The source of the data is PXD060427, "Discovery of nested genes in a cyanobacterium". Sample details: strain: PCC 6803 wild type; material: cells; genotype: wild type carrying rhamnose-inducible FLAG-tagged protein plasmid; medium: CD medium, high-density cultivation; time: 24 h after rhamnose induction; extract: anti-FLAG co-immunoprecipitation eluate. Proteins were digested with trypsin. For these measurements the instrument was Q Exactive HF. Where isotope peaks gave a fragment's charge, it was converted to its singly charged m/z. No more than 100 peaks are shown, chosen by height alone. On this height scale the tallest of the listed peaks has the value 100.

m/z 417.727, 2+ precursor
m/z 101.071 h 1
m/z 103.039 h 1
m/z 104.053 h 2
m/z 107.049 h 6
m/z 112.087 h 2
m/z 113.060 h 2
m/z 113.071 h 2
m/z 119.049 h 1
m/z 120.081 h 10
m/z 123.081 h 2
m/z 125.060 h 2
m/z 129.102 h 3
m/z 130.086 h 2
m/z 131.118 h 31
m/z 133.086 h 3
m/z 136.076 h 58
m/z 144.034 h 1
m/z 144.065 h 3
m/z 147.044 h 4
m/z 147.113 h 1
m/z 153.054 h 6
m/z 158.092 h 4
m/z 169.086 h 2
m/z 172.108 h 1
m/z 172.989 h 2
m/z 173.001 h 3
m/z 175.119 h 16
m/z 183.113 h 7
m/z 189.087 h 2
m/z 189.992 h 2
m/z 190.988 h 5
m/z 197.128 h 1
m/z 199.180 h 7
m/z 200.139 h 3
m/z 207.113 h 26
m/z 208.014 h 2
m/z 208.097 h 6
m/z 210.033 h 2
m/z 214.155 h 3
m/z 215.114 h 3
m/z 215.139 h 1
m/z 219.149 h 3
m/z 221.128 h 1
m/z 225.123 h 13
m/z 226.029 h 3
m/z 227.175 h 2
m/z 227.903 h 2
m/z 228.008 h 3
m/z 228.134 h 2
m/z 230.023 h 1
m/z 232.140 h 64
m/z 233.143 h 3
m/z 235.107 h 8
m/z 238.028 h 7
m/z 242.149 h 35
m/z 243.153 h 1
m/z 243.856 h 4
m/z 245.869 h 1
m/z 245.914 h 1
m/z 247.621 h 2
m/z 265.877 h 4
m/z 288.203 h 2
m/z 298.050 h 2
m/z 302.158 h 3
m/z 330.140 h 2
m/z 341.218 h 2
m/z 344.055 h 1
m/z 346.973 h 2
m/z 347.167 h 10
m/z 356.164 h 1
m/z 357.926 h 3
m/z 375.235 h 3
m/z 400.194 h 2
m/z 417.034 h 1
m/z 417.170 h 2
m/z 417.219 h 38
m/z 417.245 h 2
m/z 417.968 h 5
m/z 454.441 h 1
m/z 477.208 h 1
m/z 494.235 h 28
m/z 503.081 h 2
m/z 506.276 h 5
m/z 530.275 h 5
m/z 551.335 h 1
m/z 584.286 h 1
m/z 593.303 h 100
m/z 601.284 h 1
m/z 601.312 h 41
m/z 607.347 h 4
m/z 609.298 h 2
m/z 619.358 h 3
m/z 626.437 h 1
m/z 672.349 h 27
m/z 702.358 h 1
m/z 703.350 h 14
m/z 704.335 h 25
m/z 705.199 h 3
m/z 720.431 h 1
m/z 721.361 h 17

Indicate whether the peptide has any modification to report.
No, there is none to report.

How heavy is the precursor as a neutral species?
833.439 Da, calculated as (m/z − 1.00728) × 2.

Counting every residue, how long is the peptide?
Number of residues: 7.

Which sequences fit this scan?
IQVFDGR - 99%

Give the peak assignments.
imm. Q 101.071
imm. R-NH3 112.087
imm. F 120.081
y1-NH3 158.092
y1 175.119
int(QV-CO) 200.139
a2 214.155
y2-NH3 215.114
b2-NH3 225.123
int(QV) 228.134
y2 232.140
y2 13C 233.143
b2 242.149
b2 13C 243.153
y4^2+ 247.621
y3-NH3 330.140
b3 341.218
y3 347.167
y4-NH3 477.208
y4 494.235
y5 593.303
y6-H2O 703.350
y6-NH3 704.335
y6 721.361

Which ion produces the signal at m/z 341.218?
Identity of m/z 341.218: b3 - the first 3 residues (IQV), charge 1+.

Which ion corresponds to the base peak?
m/z 593.303: y5, the last 5 residues (VFDGR), charge 1+.

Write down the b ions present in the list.
b2 and b3.

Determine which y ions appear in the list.
y1, y2, y3, y4, y5 and y6.